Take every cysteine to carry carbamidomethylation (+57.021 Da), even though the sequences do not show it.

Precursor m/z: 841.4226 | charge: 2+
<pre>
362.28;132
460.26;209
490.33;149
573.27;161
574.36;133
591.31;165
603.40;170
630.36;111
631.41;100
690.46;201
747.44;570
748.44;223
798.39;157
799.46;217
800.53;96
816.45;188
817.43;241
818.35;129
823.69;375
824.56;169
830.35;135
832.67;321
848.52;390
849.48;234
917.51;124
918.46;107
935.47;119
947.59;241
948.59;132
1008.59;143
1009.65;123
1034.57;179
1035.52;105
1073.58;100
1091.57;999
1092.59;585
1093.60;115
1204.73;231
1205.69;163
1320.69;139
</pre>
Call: ESNFLGSVTGSLQSQK - almost certain, 99%
PTMs: none; Calculated mass: 1680.8319 Da; Share of listed intensity explained: 78%; Cleavages seen: 10 of 15; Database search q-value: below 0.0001; Measured neutral mass: 1680.831 Da
Annotated peaks:
* 1091.57 = y11+
* 1092.59 = y11+ isotope
* 747.44 = y7+
* 848.52 = y8+
* 832.67 = prec-H2O++
* 817.43 = b8-NH3+
* 947.59 = y9+
* 849.48 = y8+ isotope
* 1204.73 = y12+
* 748.44 = y7+ isotope
* 460.26 = b4-H2O+
* 690.46 = y6+
* 816.45 = b8-H2O+
* 1034.57 = y10+
* 603.40 = y5+
* 591.31 = b5+
* 1205.69 = y12+ isotope
* 573.27 = b5-H2O+
* 490.33 = y4+
* 1320.69 = b13+
* 362.28 = y3+
* 948.59 = y9+ isotope
* 818.35 = b8-NH3+ isotope
* 917.51 = b9-H2O+
* 935.47 = b9+
* 630.36 = b6-H2O+
* 1035.52 = y10+ isotope
* 1073.58 = y11-H2O+

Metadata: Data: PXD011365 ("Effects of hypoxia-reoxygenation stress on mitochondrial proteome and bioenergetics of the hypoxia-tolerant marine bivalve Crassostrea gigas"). The sample derives from Magallana gigas. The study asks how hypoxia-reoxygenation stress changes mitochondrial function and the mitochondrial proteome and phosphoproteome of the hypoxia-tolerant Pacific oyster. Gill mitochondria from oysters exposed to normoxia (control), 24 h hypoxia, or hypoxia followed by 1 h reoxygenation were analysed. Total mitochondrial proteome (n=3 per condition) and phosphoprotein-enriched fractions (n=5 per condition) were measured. Sample conditions: material: gill mitochondria; extract: phosphoprotein-enriched mitochondrial proteins. Enzyme: trypsin. Expect fragment mass errors of up to 0.5 m/z.